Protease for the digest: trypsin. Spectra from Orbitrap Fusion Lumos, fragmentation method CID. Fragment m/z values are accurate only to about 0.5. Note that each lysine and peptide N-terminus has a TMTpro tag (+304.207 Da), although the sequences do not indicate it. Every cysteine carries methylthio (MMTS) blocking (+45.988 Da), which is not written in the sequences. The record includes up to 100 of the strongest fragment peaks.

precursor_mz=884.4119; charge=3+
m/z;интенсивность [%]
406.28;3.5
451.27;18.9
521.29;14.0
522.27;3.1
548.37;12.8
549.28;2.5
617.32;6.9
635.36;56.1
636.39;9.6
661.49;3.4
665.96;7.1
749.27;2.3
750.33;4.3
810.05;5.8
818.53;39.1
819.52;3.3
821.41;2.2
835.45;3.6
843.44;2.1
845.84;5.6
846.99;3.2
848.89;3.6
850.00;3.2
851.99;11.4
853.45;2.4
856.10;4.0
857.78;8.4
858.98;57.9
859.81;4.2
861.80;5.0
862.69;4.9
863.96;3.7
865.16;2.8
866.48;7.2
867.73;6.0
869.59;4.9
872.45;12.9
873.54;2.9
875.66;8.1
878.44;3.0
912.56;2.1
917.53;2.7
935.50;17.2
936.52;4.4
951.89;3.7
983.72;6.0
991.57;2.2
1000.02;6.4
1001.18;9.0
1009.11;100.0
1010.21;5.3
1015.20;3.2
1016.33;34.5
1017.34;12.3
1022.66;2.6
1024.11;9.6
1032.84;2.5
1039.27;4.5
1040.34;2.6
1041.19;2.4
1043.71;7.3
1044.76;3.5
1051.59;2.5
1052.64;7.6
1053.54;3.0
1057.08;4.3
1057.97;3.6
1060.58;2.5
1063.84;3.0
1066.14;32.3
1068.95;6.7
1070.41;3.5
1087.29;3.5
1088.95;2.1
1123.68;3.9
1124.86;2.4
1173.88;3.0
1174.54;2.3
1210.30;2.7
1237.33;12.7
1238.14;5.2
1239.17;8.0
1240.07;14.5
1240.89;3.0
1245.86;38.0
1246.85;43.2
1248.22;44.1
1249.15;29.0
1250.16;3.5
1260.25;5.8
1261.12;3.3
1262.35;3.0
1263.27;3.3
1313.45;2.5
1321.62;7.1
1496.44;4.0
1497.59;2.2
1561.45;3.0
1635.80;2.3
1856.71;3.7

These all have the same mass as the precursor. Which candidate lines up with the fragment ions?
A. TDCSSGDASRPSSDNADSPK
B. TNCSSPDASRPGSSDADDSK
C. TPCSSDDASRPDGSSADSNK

Final answer: A, TDCSSGDASRPSSDNADSPK.

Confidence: 0.99
Marked peaks:
406.28: b_1
451.27: y_1
521.29: b_2
522.27: b_2 iso1
548.37: y_2
549.28: y_2 iso1
617.32: y_3-18
635.36: y_3
636.39: y_3 iso1
665.96: b_10^2
750.33: y_4
818.53: y_13^2
821.41: y_5
858.98: b_14^2
875.66: y_14^2
917.53: y_6-18
935.50: y_6
936.52: y_6 iso1
991.57: y_17^2
1009.11: b_17^2
1016.33: b_7
1017.34: b_7 iso1
1066.14: y_18^2
1123.68: y_19^2
1174.54: b_9
1321.62: y_10
1635.80: y_13